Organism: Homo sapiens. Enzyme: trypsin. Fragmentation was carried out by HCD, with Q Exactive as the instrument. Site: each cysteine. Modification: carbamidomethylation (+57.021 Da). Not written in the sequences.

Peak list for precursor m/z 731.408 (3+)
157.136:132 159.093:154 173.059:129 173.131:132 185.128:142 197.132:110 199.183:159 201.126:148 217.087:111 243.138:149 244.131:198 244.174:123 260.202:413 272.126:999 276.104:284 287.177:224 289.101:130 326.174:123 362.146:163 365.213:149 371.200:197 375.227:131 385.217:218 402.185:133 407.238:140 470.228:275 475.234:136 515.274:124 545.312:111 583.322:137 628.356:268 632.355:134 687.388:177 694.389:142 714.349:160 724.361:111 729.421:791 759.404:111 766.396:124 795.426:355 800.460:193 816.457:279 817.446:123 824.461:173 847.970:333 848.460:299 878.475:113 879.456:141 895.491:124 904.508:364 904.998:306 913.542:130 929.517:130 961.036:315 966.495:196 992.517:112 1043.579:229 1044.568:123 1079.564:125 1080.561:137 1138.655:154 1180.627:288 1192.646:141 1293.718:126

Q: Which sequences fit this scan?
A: DGVLLCQLLHNLSPGSIDLK
Chance of being right: 99%

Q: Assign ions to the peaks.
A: [(173.059, "b2"), (244.131, "a3"), (260.202, "y2"), (272.126, "b3"), (365.213, "y7^2"), (375.227, "y3"), (385.217, "b4"), (402.185, "int. LCQ"), (470.228, "int. PGSID"), (632.355, "y6"), (729.421, "y7"), (816.457, "y8"), (847.970, "y15^2"), (895.491, "y16-18^2"), (904.508, "y16^2"), (929.517, "y9"), (961.036, "y17^2"), (1043.579, "y10"), (1180.627, "y11"), (1293.718, "y12")]

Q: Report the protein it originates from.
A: Guanine nucleotide exchange factor VAV2 (VAV2, P52735), residues 39 to 58.

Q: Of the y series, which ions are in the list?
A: y2, y3, y6, y7, y8, y9, y10, y11, y12, y15, y16 and y17.